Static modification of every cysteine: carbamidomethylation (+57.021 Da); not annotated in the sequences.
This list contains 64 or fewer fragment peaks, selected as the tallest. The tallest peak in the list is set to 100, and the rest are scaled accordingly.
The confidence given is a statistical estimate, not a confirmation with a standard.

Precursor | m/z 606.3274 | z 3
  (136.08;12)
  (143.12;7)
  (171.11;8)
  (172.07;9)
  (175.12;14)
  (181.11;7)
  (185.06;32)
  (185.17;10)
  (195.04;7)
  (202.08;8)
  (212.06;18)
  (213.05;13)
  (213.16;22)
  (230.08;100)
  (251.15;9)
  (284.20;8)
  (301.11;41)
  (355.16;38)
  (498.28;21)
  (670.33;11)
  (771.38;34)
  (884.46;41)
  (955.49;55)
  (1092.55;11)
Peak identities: int. AV-CO (143.12); int. AV (171.11); y1 (175.12); int. VL-CO (185.17); a2 (202.08); b2-H2O (212.06); b2-NH3 (213.05); int. VL (213.16); b2 (230.08); int. LH (251.15); int. AVL (284.20); b3 (301.11); y4 (498.28); y6 (670.33); y7 (771.38); y8 (884.46); y9 (955.49); y10 (1092.55)
Candidate sequences:
1. DNAVLVLHALTGDSHVR (80%)
2. DNAVIVLHALTGDSHVR (15%)
Leucine and isoleucine cannot be told apart here.
Measured neutral mass: 1815.960 Da

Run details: Source organism: Microbacterium sp. The protease here was trypsin. Recorded on Q Exactive HF.